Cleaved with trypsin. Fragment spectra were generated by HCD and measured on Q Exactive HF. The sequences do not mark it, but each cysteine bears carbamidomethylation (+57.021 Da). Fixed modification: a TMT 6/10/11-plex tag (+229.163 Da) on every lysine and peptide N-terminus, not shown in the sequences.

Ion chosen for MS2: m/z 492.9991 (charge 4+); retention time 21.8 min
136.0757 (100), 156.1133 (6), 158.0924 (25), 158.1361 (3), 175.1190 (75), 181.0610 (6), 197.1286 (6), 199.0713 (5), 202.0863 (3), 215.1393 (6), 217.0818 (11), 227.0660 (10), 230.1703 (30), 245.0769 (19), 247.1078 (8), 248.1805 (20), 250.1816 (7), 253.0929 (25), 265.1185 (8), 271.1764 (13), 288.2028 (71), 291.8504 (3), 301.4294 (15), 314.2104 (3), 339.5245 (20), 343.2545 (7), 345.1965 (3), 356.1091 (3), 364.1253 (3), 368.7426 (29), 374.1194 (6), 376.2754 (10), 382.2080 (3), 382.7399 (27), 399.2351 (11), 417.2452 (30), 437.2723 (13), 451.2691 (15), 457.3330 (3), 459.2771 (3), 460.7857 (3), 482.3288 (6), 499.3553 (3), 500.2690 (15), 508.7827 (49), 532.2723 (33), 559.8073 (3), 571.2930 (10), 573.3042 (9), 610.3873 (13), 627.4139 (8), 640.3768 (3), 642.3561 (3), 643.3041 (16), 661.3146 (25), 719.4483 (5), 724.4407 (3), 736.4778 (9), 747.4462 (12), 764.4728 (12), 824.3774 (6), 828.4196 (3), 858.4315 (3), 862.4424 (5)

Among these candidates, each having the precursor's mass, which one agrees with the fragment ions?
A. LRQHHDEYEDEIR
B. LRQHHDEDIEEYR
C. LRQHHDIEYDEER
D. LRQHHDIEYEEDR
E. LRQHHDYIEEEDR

LRQHHDEYEDEIR, listed as A. The b and y ion matches total 17 for A, 13 for B, 11 for C, 11 for D and 11 for E.

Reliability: secure
Marked peaks: 136.0757 imm Y | 158.0924 y1-NH3 | 175.1190 y1 | 217.0818 internal DE-CO | 227.0660 internal DE-H2O | 230.1703 intact tag | 245.0769 internal DE | 250.1816 b2(2+) | 253.0929 internal HD | 271.1764 y2-NH3 | 288.2028 y2 | 314.2104 b3(2+) | 339.5245 b6(3+) | 343.2545 b1 | 356.1091 internal EDE-H2O | 374.1194 internal EDE | 382.7399 b4(2+) | 399.2351 y3-H2O | 417.2452 y3 | 451.2691 b5(2+) | 482.3288 b2-NH3 | 499.3553 b2 | 500.2690 b6-NH3(2+) | 508.7827 b6(2+) | 532.2723 y4 | 573.3042 b7(2+) | 610.3873 b3-NH3 | 627.4139 b3 | 643.3041 y5-H2O | 661.3146 y5 | 736.4778 a4 | 747.4462 b4-NH3 | 764.4728 b4 | 824.3774 y6